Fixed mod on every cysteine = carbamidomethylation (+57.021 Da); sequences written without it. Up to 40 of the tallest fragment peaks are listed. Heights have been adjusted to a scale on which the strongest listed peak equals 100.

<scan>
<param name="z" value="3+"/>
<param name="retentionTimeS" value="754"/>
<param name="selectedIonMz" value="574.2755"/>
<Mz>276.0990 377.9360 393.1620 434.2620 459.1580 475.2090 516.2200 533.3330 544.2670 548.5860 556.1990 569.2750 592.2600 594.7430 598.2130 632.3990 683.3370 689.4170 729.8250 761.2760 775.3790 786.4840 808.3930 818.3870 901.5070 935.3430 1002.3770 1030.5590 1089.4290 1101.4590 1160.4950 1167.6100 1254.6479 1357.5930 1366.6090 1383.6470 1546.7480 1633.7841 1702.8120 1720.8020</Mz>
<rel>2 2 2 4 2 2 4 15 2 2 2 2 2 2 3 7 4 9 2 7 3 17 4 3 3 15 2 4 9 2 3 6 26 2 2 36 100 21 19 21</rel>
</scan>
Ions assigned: 434.2620 y4, 533.3330 y5 +V, 632.3990 y6 +V, 689.4170 y7 +G, 786.4840 y8 +P, 901.5070 y9 +D, 1030.5590 y10 +E, 1167.6100 y11 +H, 1254.6479 y12 +S, 1546.7480 y14 +YE, 1633.7841 y15 +S, 935.3430 b8, 1089.4290 b10 +PG, 594.7430 b11++ +V, 683.3370 y13-H2O++, 808.3930 y15-H2O++
Candidate: SSYESHEDPGVVSVTK, probability 99%
PTMs: none
Molecular formula: C73H113N19O29
Calculated mass: 1719.7952 Da
Error: +5.5 ppm
Intensity explained: 67%
Backbone bonds with an ion: 11 of 15
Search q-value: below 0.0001
Organism: Phytophthora nicotianae
Measured neutral mass: 1719.805 Da
Residues whose order the peaks leave open: Y3-E4, S13-K16

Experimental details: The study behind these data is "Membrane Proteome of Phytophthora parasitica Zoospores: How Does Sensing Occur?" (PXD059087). The sample is from Phytophthora nicotianae. Recorded for this sample: material: zoospore flagella membrane fraction; time: zoospore stage; medium: V8 liquid medium, then 2% water agar for 7 days, zoospores released in water; extract: membrane-enriched (Mem-PER), SDS-PAGE gel band in-gel tryptic digest. Proteins were cut into peptides with trypsin. Tandem mass spectra were obtained on timsTOF Pro.